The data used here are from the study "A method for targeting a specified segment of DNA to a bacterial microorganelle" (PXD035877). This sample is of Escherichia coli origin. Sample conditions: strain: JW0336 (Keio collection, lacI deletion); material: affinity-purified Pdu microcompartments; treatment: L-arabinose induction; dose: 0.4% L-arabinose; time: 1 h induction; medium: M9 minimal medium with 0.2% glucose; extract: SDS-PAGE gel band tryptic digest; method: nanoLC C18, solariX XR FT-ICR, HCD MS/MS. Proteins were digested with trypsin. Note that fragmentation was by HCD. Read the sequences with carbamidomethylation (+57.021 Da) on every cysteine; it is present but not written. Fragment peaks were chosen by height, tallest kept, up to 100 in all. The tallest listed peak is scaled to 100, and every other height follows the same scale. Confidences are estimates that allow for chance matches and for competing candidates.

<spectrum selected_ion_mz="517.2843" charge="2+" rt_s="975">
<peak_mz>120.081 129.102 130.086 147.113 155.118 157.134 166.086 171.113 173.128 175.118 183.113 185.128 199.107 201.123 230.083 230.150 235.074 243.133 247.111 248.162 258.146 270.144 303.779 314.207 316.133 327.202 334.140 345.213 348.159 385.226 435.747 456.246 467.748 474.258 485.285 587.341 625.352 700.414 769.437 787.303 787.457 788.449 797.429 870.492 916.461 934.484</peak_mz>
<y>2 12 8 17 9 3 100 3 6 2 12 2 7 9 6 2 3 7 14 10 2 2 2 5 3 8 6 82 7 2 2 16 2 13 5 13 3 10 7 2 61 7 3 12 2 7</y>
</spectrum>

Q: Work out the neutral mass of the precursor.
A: In daltons, 1032.554, from (m/z − 1.00728) × 2.

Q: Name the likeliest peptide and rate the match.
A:
- VM[+15.9949]SLLEPTK, probability 99%

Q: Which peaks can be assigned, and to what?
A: 129.102 is y1-H2O, 130.086 is y1-NH3, 147.113 is y1, 171.113 is int(PT-CO), 173.128 is int(SL-CO), 183.113 is b2-CH4SO, 199.107 is int(PT), 201.123 is int(SL), 230.150 is y2-H2O, 235.074 is int(M[+15.9949]S), 243.133 is int(LE), 247.111 is b2, 248.162 is y2, 270.144 is b3-CH4SO, 314.207 is int(SLL), 316.133 is b3-H2O, 327.202 is y3-H2O, 334.140 is b3, 345.213 is y3, 348.159 is int(M[+15.9949]SL), 385.226 is y7-H2O(2+), 435.747 is y8-CH4SO(2+), 456.246 is y4-H2O, 467.748 is y8(2+), 474.258 is y4, 485.285 is precursor-CH4SO(2+), 587.341 is y5, 625.352 is b6-CH4SO, 700.414 is y6, 769.437 is y7-H2O, 787.457 is y7, 870.492 is y8-CH4SO, 934.484 is y8